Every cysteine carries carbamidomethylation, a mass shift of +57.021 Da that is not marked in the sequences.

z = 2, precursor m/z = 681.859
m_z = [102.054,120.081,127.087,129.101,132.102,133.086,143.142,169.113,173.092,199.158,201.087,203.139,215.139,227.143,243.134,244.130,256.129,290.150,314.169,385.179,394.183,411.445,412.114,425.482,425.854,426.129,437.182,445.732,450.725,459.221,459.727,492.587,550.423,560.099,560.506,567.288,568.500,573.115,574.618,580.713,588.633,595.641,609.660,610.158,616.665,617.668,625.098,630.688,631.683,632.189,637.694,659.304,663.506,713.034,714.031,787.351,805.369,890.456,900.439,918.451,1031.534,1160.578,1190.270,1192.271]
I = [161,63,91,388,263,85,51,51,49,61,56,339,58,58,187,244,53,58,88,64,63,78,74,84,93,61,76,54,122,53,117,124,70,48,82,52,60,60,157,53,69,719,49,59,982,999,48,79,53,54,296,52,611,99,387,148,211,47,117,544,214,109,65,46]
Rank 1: KDGSASGTTLLEAL (99%)
Molecular formula: C57H99N15O23 | Cleavages seen: 7 of 13 | Protein: Elongation factor 1-alpha 1 (Eef1a1, P10126) | Position in protein: 219-232 | Precursor neutral mass: 1361.703 Da | Peptide ends: one end was not made by the enzyme | Order taken from the database: K1-D2, G3-A5, S6-T9
Ion assignments: 102.05 is imm(E), 132.10 is y1, 203.14 is y2, 244.13 is b2, 314.17 is y3-H2O, 394.18 is b9-H2O 2+, 450.73 is b10-H2O 2+, 459.22 is b5, 459.73 is b10 2+, 787.35 is b9-H2O, 805.37 is b9, 890.46 is a10, 900.44 is b10-H2O, 918.45 is b10, 1031.53 is b11, 1160.58 is b12

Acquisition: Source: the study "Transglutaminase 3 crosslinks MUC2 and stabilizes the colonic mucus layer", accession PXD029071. Organism of origin: Mus musculus. Sample conditions: strain: C57BL/6N; material: colonic mucus, MUC2 gel band; genotype: wild type. Enzyme used for proteolysis: trypsin. Analysis was carried out on Q Exactive HF.